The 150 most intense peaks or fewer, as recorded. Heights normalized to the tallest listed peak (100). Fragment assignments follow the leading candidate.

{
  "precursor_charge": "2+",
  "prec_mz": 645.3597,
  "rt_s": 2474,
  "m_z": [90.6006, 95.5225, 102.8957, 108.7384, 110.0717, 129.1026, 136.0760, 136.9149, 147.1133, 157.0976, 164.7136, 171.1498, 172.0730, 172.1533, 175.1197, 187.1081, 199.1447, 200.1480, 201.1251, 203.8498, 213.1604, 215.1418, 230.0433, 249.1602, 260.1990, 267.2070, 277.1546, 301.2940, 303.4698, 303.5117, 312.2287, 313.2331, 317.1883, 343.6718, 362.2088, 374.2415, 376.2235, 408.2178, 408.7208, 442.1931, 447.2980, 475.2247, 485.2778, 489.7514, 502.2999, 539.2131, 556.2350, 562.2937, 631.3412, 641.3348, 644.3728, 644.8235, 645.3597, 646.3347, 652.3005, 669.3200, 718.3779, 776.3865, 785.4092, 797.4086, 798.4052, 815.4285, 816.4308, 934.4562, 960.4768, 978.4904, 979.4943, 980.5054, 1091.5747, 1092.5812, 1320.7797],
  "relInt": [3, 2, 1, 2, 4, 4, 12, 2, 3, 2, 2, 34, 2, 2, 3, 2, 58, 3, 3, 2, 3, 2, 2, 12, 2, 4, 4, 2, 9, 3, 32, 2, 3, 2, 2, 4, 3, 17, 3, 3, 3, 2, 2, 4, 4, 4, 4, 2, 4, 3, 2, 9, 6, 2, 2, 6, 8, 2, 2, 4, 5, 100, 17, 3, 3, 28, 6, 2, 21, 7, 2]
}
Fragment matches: 129.1026 y1-H2O; 136.0760 Y immonium; 147.1133 y1; 171.1498 a2; 172.1533 a2 M+1; 199.1447 b2; 200.1480 b2 M+1; 213.1604 int(VL); 249.1602 int(LY-CO); 260.1990 y2; 277.1546 int(LY); 312.2287 b3; 313.2331 b3 M+1; 374.2415 y3; 376.2235 int(VLY); 408.2178 y7++; 408.7208 y7++ M+1; 442.1931 int(PSEQ); 485.2778 y4-NH3; 489.7514 y8++; 502.2999 y4; 556.2350 int(PSEQN); 631.3412 y5; 645.3597 parent++; 669.3200 int(PSEQNL); 718.3779 y6; 798.4052 y7-NH3; 815.4285 y7; 816.4308 y7 M+1; 960.4768 y8-H2O; 978.4904 y8; 979.4943 y8 M+1; 980.5054 y8 M+2; 1091.5747 y9; 1092.5812 y9 M+1
Potential peptides:
* VVLYPSEQNLK, probability 99%
Mods: none | Molecular formula: C59H96N14O18 | Calculated mass: 1288.7027 Da | Bond coverage: 9 of 10 | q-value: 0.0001 | Protein match: Probable tRNA(His) guanylyltransferase (Thg, Q9V3N8) | Location: 130-140 | Species: Drosophila melanogaster | Precursor neutral mass: 1288.705 Da

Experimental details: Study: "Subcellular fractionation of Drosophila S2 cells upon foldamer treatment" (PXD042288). The sample derives from Drosophila melanogaster. Conditions of this sample: material: cultured cells; medium: Schneider's Drosophila medium; time: 48 h. Digest: trypsin. MS2 spectra: HCD, acquired on Q Exactive HF.